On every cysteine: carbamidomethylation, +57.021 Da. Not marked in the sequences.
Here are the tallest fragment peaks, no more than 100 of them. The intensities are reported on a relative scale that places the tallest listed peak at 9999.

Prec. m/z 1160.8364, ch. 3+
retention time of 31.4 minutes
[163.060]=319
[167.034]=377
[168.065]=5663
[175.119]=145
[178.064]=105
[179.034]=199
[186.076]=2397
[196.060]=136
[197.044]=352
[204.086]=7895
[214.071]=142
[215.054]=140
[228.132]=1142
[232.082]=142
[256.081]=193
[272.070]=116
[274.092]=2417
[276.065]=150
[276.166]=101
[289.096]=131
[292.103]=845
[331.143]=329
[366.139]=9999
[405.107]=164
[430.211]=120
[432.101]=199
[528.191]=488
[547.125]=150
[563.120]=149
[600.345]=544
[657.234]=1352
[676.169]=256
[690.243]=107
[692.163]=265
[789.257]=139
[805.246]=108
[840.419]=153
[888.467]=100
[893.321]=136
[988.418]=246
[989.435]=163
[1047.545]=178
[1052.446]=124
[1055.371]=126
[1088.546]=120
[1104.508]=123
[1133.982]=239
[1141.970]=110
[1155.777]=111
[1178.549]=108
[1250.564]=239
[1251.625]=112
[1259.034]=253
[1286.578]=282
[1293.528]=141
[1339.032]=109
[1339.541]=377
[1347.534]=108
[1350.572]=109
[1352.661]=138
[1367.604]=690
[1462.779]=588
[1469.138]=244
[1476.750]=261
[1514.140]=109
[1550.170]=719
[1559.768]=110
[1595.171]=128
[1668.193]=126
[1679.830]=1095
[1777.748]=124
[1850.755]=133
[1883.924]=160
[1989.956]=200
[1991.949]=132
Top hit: unidentified
Measured neutral mass: 3479.487 Da

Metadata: Recorded for this sample: material: serum. The proteins had been digested by trypsin. The spectra were recorded with HCD fragmentation.